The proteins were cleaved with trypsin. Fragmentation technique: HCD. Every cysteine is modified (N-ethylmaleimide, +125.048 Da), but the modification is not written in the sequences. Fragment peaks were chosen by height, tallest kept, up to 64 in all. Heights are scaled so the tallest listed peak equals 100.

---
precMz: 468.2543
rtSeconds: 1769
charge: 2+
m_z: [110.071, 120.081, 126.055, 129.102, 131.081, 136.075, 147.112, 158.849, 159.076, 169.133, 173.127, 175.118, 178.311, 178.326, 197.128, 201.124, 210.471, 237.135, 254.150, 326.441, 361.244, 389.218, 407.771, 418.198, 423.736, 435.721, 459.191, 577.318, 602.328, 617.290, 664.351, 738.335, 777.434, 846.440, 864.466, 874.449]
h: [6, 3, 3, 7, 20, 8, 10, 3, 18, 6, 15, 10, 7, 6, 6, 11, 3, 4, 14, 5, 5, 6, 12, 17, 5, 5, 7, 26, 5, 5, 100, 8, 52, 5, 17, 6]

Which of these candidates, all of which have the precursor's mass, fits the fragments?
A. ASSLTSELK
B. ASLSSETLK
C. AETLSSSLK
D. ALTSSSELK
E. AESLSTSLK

B - ASLSSETLK. The b and y ions that match come to 6 for A, 8 for B, 2 for C, 2 for D and 2 for E.

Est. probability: 0.99
Assigned peaks:
- 129.102: y1-H2O
- 131.081: a2
- 147.112: y1
- 159.076: b2
- 173.127: int(SL-CO)
- 201.124: int(SL)
- 237.135: y4-NH3++
- 254.150: b3-H2O
- 361.244: y3
- 389.218: y7++
- 423.736: y8-H2O++
- 577.318: y5
- 664.351: y6
- 777.434: y7
- 864.466: y8